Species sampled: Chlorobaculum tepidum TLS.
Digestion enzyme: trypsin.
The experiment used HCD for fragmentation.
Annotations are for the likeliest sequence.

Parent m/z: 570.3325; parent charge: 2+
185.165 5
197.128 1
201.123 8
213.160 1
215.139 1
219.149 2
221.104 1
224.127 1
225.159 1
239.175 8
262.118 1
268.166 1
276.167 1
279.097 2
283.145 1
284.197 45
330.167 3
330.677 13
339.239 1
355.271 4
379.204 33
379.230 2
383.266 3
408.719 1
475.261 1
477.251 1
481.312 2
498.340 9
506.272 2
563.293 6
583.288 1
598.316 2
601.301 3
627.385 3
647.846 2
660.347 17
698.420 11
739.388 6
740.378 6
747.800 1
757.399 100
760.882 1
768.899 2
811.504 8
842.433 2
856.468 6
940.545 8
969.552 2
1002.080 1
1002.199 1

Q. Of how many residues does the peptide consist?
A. Its length is 11 residues.

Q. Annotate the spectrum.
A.
506.272 → y4
563.293 → y5 +G
660.347 → y6 +P
330.677 → y6++
757.399 → y7 +P
379.204 → y7++
856.468 → y8 +V
969.552 → y9 +L
284.197 → b3 +GIL
383.266 → b4 +V
739.388 → y7-H2O
740.378 → y7-NH3
355.271 → a4
185.165 → internal LV-CO
197.128 → internal VP
213.160 → internal LV
583.288 → internal PPGPFS

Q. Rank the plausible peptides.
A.
* GILVPPGPFSR: secure
Further peaks fit a co-eluting peptide: SLELAEPLLR, charge 2, m/z 570.84; its peaks: b2 201.123, b3 330.167, y4 498.340, y5 627.385, y6 698.420, y7 811.504, y8 940.545